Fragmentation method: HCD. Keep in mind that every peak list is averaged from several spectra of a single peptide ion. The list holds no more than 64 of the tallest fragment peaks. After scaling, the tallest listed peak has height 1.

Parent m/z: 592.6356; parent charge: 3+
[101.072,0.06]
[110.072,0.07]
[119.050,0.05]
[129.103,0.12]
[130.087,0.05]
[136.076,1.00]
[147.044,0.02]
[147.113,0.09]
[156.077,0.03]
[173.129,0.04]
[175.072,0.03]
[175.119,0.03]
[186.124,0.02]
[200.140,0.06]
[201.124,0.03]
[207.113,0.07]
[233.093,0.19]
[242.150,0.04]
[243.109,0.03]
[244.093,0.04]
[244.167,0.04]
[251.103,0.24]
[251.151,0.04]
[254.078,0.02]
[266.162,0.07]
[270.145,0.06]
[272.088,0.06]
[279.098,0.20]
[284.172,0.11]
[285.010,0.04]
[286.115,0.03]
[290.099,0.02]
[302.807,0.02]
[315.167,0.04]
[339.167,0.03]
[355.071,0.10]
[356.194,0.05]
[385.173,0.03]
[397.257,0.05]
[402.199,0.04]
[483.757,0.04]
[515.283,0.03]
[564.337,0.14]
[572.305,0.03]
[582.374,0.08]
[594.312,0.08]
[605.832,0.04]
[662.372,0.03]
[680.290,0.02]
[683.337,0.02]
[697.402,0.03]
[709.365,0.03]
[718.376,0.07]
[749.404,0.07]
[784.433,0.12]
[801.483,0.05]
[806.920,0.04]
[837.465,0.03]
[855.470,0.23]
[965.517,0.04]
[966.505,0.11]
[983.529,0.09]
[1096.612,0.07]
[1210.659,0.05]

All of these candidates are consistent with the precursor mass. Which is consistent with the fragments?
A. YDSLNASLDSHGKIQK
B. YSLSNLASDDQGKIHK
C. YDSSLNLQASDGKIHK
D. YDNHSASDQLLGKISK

Chosen: C (YDSSLNLQASDGKIHK).

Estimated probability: 0.99
Interpreted peaks: 101.072 (imm Q); 110.072 (imm H); 129.103 (y1-18); 130.087 (y1-17); 136.076 (imm Y); 147.113 (y1); 173.129 (int(SL-28)); 175.072 (int(SS)); 186.124 (int(GK)); 201.124 (int(SL)); 242.150 (int(LQ)); 251.103 (a2); 251.151 (int(IH)); 266.162 (y2-18); 272.088 (int(DSS-18)); 279.098 (b2); 284.172 (y2); 290.099 (int(DSS)); 315.167 (int(SLN)); 356.194 (int(NLQ)); 397.257 (y3); 402.199 (int(SSLN)); 483.757 (y9-17^2+); 582.374 (y5); 605.832 (y11^2+); 662.372 (y12^2+); 680.290 (b6); 697.402 (y6); 749.404 (y14^2+); 784.433 (y7); 806.920 (y15^2+); 837.465 (y8-18); 855.470 (y8); 965.517 (y9-18); 966.505 (y9-17); 983.529 (y9); 1096.612 (y10); 1210.659 (y11)